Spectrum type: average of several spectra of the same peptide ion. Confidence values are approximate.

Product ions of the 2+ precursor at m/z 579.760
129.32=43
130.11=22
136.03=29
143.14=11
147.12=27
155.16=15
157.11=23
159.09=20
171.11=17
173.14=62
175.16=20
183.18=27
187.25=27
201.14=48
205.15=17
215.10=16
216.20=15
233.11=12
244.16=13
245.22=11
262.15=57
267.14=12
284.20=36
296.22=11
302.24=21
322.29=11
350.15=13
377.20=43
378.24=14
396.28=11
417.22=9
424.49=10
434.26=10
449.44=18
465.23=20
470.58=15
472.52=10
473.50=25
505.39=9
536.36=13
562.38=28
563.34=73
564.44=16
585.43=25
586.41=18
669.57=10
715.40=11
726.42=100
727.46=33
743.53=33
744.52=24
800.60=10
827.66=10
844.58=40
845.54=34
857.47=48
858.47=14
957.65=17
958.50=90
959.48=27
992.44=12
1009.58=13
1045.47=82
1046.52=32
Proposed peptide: ISTMYWDDK - 99%
Mods: none | Elemental formula: C52H75N11O17S | Calculated mass: 1157.5063 Da | Matched intensity: 56% | Bond coverage: 8 of 8
Fragment annotation:
* 136.03 = Y immonium
* 147.12 = y1
* 159.09 = W immonium
* 173.14 = a2
* 183.18 = b2-H2O
* 201.14 = b2
* 244.16 = y2-H2O
* 262.15 = y2
* 284.20 = b3-H2O
* 302.24 = b3
* 377.20 = y3
* 378.24 = y3 M+1
* 563.34 = y4
* 564.44 = y4 M+1
* 726.42 = y5
* 727.46 = y5 M+1
* 857.47 = y6
* 858.47 = y6 M+1
* 958.50 = y7
* 959.48 = y7 M+1
* 1045.47 = y8
* 1046.52 = y8 M+1

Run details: Sample source (organism): Zea mays. Fragmentation method: HCD. Low-resolution MS/MS; allow 0.5 m/z on fragment masses.